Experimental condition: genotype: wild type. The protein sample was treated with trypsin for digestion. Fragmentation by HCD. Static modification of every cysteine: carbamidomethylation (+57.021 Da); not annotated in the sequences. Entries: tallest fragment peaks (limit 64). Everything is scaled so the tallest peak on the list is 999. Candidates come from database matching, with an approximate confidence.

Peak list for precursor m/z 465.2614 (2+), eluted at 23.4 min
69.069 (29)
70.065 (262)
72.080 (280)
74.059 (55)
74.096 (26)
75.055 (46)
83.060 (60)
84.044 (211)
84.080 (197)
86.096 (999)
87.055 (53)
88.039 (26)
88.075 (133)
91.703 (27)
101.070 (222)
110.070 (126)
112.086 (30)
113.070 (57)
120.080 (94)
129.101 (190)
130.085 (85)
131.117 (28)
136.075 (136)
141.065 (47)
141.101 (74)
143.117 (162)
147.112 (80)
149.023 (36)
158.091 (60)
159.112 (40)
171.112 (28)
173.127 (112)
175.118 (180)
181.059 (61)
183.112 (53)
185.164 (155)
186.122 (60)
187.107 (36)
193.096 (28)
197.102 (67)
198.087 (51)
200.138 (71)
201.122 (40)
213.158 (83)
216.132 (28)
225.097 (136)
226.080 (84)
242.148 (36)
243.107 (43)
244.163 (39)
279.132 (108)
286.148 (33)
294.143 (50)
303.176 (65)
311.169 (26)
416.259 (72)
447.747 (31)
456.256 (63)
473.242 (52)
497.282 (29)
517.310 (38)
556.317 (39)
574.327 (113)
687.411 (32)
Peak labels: 175.118 (y1 +R) | 303.176 (y2 +Q) | 416.259 (y3 +L) | 517.310 (y4 +T) | 574.327 (y5 +G) | 687.411 (y6 +L) | 243.107 (b2 +QN) | 158.091 (y1-NH3) | 286.148 (y2-NH3) | 556.317 (y5-H2O) | 225.097 (b2-H2O) | 226.080 (b2-NH3) | 101.070 (a1) | 456.256 (p-H2O^2) | 74.059 (imm T) | 84.044 (imm Q-NH3) | 86.096 (imm L/I) | 87.055 (imm N) | 112.086 (imm R-NH3)
Leading candidate: QNLGTLQR
Certainty: 0.99
Not ruled out: none
Mods: none | Monoisotopic mass: 928.5090 Da | Error: -0.8 ppm | Cleavages seen: 6 of 7 | Specificity: one end was not made by the enzyme